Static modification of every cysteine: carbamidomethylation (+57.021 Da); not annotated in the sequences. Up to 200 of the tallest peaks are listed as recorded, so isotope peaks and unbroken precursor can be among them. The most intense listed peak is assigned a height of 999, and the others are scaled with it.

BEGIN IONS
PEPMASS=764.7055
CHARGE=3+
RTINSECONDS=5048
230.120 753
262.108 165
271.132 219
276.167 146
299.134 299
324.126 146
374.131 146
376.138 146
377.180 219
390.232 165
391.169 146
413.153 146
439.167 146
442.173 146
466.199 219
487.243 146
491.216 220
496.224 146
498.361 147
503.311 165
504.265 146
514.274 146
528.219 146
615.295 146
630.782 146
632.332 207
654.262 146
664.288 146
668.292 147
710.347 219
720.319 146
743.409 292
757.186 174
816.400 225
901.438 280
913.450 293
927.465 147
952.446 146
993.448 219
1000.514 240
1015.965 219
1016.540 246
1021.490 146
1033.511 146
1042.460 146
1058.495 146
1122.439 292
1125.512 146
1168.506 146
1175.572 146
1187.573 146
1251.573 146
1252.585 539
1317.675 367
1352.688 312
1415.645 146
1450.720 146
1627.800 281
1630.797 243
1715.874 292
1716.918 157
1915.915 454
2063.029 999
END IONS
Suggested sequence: TQFNSSLVVGHEDM(+15.99)VENIEK
Estimated confidence: good, 90%
Alternative assignments: none in contention
Mass error: +9.0 ppm; Order not shown by the fragments: T1-F3, L7-V8, V9-G10, H11-E12, D13-V15, E16-N17, I18-K20
Identified fragments: y11-CH4SO = 1252.59, y17 = 1915.92, y14 = 1627.80, y16 2+ = 901.44, b4 = 491.22, b3 = 377.18, y8 = 993.45, y5 = 632.33, y5-NH3 = 615.30, b17 2+ = 952.45, b10 = 1033.51, y9-CH4SO = 1058.50, y12 = 1415.65, y13-CH4SO = 1450.72

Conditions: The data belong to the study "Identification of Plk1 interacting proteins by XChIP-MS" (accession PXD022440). Organism: Xenopus laevis. The sample: material: chromatin immunoprecipitate from sperm nuclei replicated in egg extract; extract: formaldehyde cross-linked chromatin immunoprecipitation, in-gel tryptic digest. Proteolytic enzyme: trypsin. Mass spectrometer: TripleTOF 4600.